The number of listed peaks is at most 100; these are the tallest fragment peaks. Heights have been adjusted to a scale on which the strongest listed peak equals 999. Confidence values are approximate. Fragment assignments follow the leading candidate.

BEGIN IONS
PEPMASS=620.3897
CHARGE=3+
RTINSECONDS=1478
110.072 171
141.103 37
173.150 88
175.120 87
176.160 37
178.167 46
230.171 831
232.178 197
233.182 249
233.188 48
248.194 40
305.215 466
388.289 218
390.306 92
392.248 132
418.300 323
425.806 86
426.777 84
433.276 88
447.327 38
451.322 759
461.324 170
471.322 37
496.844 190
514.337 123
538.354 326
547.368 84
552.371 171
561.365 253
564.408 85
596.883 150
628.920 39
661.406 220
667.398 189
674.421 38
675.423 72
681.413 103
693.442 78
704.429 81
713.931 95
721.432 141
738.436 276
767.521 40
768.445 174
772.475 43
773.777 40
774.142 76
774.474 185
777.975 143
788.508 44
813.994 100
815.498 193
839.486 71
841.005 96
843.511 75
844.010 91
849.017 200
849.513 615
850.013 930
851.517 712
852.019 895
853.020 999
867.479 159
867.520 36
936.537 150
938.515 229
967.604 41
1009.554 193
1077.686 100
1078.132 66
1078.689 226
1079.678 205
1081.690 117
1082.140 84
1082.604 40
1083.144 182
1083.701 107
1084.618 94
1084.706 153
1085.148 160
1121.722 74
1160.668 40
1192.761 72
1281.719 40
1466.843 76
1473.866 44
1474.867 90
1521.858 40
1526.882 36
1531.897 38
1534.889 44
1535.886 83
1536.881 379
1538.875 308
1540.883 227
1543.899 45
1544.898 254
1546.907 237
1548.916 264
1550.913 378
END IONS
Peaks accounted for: 305.215 [whole tag], 390.306 [a1], 418.300 [b1], 425.806 [b2^2], 451.322 [y1], 461.324 [b3^2], 496.844 [b4^2], 538.354 [y2], 561.365 [b5^2], 596.883 [b6^2], 661.406 [b7^2], 667.398 [y3], 704.429 [internal K(+304.21)AAE], 721.432 [y8^2], 738.436 [y4], 867.479 [y5], 938.515 [y6], 1009.554 [y7], 1121.722 [b5], 1192.761 [b6]
Proposed sequence: (+304.21)-LK(+304.21)AAEAESK(+304.21), high
Chemical formula: C64[13C]21H146N14[15N]6O24 | Calculated mass: 1858.1345 Da | Bonds covered: 8 of 8 | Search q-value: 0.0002 | Precursor neutral mass: 1858.147 Da | Residues the ladder does not order: none

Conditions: This one is from Mus musculus. The digesting enzyme was trypsin. Fragment spectra were generated by HCD and measured on Q Exactive HF.